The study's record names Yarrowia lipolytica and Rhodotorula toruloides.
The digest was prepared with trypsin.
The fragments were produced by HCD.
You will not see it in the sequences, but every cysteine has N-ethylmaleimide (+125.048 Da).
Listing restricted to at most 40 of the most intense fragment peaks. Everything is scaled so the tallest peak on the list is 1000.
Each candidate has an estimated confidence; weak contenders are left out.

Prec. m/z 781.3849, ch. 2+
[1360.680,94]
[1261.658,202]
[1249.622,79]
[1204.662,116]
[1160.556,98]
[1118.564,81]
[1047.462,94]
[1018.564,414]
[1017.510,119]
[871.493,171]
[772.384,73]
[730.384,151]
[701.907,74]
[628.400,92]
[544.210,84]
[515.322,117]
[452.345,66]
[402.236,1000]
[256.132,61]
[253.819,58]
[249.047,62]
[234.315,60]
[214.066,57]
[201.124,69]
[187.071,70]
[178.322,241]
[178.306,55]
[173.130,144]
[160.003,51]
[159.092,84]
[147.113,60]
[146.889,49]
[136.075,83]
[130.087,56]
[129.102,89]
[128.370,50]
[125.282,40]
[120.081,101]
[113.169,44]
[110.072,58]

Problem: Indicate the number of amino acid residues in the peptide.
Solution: The peptide is 15 residues long.

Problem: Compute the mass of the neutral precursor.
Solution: 1560.755 Da, found by subtracting 1.00728 from the m/z and multiplying the difference by 2.

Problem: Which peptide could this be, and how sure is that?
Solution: {"GGGEGWFNEIIPSAK": "99%"}

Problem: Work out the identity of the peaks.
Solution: y1 147.113; y4 402.236; y5 515.322; y6 628.400; y8 871.493; y9 1018.564; y11 1261.658; b6 544.210; b10 1047.462; b11 1160.556; y1-H2O 129.102; y1-NH3 130.087; y2-NH3 201.124; precursor-H2O²⁺ 772.384; internal GE 187.071; internal PSA 256.132; immonium F 120.081; immonium W 159.092

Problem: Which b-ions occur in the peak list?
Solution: b6, b10 and b11.